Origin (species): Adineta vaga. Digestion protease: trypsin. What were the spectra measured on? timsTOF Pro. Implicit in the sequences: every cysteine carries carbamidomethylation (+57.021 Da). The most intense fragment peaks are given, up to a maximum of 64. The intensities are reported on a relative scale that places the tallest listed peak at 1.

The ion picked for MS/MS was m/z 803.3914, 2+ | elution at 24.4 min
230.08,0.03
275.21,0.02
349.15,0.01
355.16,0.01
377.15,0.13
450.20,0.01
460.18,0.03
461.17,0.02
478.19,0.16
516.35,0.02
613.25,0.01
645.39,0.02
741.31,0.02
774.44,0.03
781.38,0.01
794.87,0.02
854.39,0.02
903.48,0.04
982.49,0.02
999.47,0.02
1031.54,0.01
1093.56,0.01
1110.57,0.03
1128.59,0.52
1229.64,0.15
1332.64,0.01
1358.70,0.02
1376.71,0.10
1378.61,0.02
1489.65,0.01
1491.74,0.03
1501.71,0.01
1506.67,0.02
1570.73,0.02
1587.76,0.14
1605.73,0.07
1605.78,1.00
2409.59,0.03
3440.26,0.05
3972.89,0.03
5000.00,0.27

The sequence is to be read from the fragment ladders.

The precursor is at m/z 803.3914, its charge is 2+, and its neutral mass is 1604.768 Da.

The y series is read from the C-terminus and starts from water plus a proton (19.018):
y2 275.21: +256.19 = possibly K + K
y4 516.35: +241.14 = possibly L/I + Q
y5 645.39: +129.04 = E
y6 774.44: +129.05 = E
y7 903.48: +129.04 = E
y8 1031.54: +128.06 = Q
y9 1128.59: +97.05 = P
y10 1229.64: +101.05 = T
y11 1376.71: +147.07 = F
y12 1491.74: +115.03 = D
What is left from the last y ion to MH+: 114.04 = N

b ladder, read from the N-terminal end, beginning with a proton (1.007):
b2 230.08: +229.07 = possibly D + N
b3 377.15: +147.07 = F
b4 478.19: +101.04 = T

That gives NDFTPQEEE{241.14}{256.19}; these steps do not settle the rest.

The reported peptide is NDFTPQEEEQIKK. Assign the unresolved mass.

Gap 241.14 -> QI (241.143)
Gap 256.19 -> KK (256.190)
The peptide's calculated mass is 1604.768 Da.

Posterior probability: 0.99
Labelled peaks:
- 230.08: b2+
- 275.21: y2+
- 349.15: a3+
- 355.16: internal PQE
- 377.15: b3+
- 450.20: a4+
- 460.18: b4-H2O+
- 461.17: b4-NH3+
- 478.19: b4+
- 516.35: y4+
- 613.25: internal PQEEE
- 645.39: y5+
- 741.31: internal PQEEEQ
- 774.44: y6+
- 794.87: precursor-NH3++
- 903.48: y7+
- 1031.54: y8+
- 1128.59: y9+
- 1229.64: y10+
- 1358.70: y11-H2O+
- 1376.71: y11+
- 1491.74: y12+
- 1605.78: precursor+